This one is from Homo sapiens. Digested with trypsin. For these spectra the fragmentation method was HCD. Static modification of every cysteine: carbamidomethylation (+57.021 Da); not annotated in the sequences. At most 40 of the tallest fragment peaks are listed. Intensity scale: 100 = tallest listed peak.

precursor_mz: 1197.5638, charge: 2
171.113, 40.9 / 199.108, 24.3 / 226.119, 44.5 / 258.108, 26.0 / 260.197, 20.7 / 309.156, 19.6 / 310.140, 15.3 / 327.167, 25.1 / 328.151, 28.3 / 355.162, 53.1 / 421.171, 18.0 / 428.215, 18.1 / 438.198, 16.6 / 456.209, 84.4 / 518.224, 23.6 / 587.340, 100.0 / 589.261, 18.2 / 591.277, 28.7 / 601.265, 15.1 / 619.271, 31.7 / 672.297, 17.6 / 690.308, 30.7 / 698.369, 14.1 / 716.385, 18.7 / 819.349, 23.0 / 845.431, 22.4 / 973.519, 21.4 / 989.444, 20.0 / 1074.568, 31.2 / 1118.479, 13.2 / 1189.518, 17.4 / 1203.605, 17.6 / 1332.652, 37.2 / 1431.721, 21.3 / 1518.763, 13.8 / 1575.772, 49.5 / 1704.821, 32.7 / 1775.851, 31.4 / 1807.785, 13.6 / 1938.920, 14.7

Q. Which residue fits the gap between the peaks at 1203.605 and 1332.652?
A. Taking the difference yields 129.047, in agreement with glutamate (E), residue mass 129.043.

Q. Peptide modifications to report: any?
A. No, there is none to report.

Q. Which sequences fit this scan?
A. {"TPQEYAEGSVEETKEEPTEIK": "99%"}

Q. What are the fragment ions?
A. 587.340 [y_5+], 456.209 [b_4+], 355.162 [internal-PQE], 1575.772 [y_14+], 226.119 [internal-PQ], 171.113 [a_2+], 1332.652 [y_11+], 1704.821 [y_15+], 619.271 [b_5+], 1775.851 [y_16+], 1074.568 [y_9+], 690.308 [b_6+], 591.277 [a_5+], 328.151 [internal-EPT], 258.108 [internal-QE], 327.167 [b_3+], 199.108 [b_2+], 518.224 [internal-PQEY], 819.349 [b_7+], 845.431 [y_7+], 973.519 [y_8+], 1431.721 [y_12+], 260.197 [y_2+], 309.156 [b_3-H2O+], 716.385 [y_6+], 589.261 [internal-PQEYA], 428.215 [a_4+], 421.171 [internal-QEY], 1203.605 [y_10+], 672.297 [b_6-H2O+], 438.198 [b_4-H2O+], 310.140 [b_3-NH3+], 601.265 [b_5-H2O+], 1938.920 [y_17+], 698.369 [y_6-H2O+], 1518.763 [y_13+], 1807.785 [b_16+]

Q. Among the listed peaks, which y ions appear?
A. y2, y5, y6, y7, y8, y9, y10, y11, y12, y13, y14, y15, y16 and y17.

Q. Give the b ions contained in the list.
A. b2, b3, b4, b5, b6, b7 and b16.